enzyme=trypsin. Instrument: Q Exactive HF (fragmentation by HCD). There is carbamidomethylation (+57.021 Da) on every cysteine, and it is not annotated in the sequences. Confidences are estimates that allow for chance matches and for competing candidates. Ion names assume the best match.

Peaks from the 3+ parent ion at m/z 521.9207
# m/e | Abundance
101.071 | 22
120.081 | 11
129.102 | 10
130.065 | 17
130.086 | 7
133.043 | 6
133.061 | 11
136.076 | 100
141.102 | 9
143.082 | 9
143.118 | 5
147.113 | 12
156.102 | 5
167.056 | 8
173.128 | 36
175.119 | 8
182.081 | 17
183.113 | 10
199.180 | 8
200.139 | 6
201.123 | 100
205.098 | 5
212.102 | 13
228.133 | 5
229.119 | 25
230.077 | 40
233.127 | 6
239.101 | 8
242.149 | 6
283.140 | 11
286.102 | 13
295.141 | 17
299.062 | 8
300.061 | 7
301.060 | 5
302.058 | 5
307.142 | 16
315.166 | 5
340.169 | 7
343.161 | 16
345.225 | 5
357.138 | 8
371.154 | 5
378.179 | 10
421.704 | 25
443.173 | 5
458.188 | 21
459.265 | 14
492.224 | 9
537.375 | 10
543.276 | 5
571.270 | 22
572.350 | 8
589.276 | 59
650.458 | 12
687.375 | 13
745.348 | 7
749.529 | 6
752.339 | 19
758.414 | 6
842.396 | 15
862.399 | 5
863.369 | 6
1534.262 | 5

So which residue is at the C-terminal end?
Lysine (K)

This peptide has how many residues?
Length: 13 residues.

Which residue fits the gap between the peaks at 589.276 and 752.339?
It works out to 163.063, which fits tyrosine (Y) (residue mass 163.063).

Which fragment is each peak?
y1 +K at 147.113, y2 +C at 307.142, y3 +A at 378.179, y4 +N at 492.224, y5 +P at 589.276, y5(2+) at 295.141, y6 +Y at 752.339, b2 +DI at 229.119, b4 +DN at 458.188, b5 +I at 571.270, y1-H2O at 129.102, y1-NH3 at 130.086, y7-NH3 at 863.369, a2 at 201.123, a5 at 543.276, internal NI-CO at 200.139, internal PN at 212.102, internal NI at 228.133, internal DN at 230.077, internal IQ at 242.149, internal PNA at 283.140, internal IDN at 343.161, internal PNAC at 443.173, imm. Q at 101.071, imm. C(cam) at 133.043, imm. Y at 136.076

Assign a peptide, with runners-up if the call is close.
DIDNIIQYPNACK 0.99